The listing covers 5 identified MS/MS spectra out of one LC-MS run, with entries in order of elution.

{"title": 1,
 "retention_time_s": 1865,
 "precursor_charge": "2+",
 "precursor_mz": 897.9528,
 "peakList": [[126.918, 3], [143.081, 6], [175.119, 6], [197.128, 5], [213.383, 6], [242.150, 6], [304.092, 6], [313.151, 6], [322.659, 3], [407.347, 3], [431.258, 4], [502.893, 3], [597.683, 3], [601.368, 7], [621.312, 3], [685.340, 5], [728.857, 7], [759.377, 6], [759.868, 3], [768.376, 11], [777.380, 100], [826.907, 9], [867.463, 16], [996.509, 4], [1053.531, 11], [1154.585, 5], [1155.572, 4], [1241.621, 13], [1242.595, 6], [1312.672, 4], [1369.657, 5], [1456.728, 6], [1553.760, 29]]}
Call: AAVPSGASTGEHEAVE(+14.02)LR (probable)
Ion assignments:
  175.119 y1 +R
  431.258 y3 +E(+14.02)L
  601.368 y5 +AV
  867.463 y7 +HE
  996.509 y8 +E
  1053.531 y9 +G
  1154.585 y10 +T
  1241.621 y11 +S
  621.312 y11^2
  1312.672 y12 +A
  1369.657 y13 +G
  685.340 y13^2
  1456.728 y14 +S
  728.857 y14^2
  1553.760 y15 +P
  777.380 y15^2
  826.907 y16^2 +V
  143.081 b2 +AA
  242.150 b3 +V
  768.376 y15-H2O^2
  197.128 int VP
  313.151 int PSGA

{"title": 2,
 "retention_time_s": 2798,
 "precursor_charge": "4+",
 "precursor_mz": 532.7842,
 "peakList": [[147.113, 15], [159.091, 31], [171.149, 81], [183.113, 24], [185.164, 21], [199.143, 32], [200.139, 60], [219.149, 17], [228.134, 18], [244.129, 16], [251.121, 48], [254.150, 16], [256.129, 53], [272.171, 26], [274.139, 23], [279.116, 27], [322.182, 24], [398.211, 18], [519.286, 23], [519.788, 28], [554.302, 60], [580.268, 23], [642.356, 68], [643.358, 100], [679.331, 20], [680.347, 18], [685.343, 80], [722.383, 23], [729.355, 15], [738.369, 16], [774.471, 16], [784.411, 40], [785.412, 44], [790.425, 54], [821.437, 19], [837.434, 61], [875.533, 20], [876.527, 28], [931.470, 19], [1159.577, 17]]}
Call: VVISAPSKDAPMFVMGVNHK with an M+1 precursor (probable)
Ion assignments:
  147.113 y1 +K
  398.211 y3 +NH
  554.302 y5 +GV
  685.343 y6 +M
  784.411 y7 +V
  931.470 y8 +F
  1159.577 y10 +PM
  199.143 b2 +VV
  171.149 a2
  256.129 int SAP
  785.412 y7+i

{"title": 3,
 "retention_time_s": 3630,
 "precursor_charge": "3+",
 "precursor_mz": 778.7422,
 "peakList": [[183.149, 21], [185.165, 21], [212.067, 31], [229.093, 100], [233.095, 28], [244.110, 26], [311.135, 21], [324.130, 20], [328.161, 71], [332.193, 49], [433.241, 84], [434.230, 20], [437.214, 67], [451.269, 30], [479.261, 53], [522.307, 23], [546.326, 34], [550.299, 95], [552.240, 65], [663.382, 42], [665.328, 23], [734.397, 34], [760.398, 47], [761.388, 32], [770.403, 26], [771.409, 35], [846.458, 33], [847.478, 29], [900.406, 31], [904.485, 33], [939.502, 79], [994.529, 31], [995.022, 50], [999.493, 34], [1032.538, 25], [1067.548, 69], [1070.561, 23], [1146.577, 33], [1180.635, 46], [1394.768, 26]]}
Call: NNVQPSDLATLIYTSGTTGRPK with an M+1 precursor (probable)
Ion assignments:
  904.485 y9
  1067.548 y10 +Y
  1180.635 y11 +I
  1394.768 y13 +TL
  939.502 y18^2
  229.093 b2 +NN
  328.161 b3 +V
  994.529 y19-H2O^2
  995.022 y19-NH3^2
  212.067 b2-NH3
  311.135 b3-NH3

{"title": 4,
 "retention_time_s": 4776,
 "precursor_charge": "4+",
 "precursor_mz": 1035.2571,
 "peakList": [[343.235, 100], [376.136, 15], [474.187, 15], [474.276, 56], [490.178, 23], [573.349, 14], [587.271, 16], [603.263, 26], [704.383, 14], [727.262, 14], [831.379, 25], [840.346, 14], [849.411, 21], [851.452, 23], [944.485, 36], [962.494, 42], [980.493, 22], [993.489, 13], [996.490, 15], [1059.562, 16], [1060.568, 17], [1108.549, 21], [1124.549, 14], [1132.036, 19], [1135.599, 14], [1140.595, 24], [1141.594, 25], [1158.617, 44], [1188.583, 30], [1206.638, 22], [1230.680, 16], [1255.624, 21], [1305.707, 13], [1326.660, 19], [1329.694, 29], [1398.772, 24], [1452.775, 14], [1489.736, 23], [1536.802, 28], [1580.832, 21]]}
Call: YVGGVSANTLPVPM(+15.99)MNIIN(+0.98)GGSHSDAPIAFQEFMVMPVK with an M+2 precursor (probable)
Ion assignments:
  343.235 y3 +PVK
  474.276 y4 +M
  573.349 y5 +V
  704.383 y6 +M
  851.452 y7 +F
  980.493 y8 +E
  1108.549 y9 +Q
  1255.624 y10 +F
  1326.660 y11 +A
  1536.802 y13 +PI
  1132.036 y21^2
  1188.583 y22^2 +I
  849.411 b9
  962.494 b10 +L
  1059.562 b11 +P
  1158.617 b12 +V
  944.485 b10-H2O
  1140.595 b12-H2O
  1141.594 b12-NH3
  376.136 int PM(+15.99)M
  490.178 int PM(+15.99)MN
  603.263 int PM(+15.99)MNI
  1060.568 b11+i

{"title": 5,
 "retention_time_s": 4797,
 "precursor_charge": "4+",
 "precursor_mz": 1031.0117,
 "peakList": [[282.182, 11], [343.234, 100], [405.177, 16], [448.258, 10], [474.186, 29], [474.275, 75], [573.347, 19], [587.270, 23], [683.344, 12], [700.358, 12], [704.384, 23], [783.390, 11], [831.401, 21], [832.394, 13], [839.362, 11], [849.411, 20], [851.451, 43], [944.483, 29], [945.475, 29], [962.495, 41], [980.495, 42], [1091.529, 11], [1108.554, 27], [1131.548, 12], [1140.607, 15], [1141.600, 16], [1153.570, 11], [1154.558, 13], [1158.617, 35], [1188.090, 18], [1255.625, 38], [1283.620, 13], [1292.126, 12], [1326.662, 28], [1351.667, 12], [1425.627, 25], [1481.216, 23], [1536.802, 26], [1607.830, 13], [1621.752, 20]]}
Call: YVGGVSANTLPVPMMNIINGGSHSDAPIAFQEFMVMPVK with an M+2 precursor (probable)
Ion assignments:
  343.234 y3 +PVK
  474.275 y4 +M
  573.347 y5 +V
  704.384 y6 +M
  851.451 y7 +F
  980.495 y8 +E
  1108.554 y9 +Q
  1255.625 y10 +F
  1326.662 y11 +A
  1536.802 y13 +PI
  1607.830 y14 +A
  1131.548 y21^2
  1188.090 y22^2 +I
  1481.216 y27^2
  849.411 b9
  962.495 b10 +L
  1158.617 b12 +PV
  1292.126 b26^2
  1091.529 y9-NH3
  831.401 b9-H2O
  944.483 b10-H2O
  945.475 b10-NH3
  1140.607 b12-H2O
  1141.600 b12-NH3
  1283.620 b26-NH3^2
  282.182 int API
  405.177 int FQE
  474.186 int PMMN
  587.270 int PMMNI
  700.358 int PMMNII

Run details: Sampled organism(s): Maribacter sp. MAR_2009_72. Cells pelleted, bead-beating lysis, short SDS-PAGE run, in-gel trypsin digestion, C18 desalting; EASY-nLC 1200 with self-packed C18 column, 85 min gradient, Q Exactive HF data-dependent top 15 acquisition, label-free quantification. Recorded for this sample: strain: MAR_2009_72 (DSM 29384); material: cells; medium: HaHa_100V with 0.3 g/L casamino acids; treatment: galactose; dose: 2 g/L; time: harvest at OD600 0.25. Protein digestion was performed with trypsin. MS/MS on Q Exactive HF, fragmentation by HCD.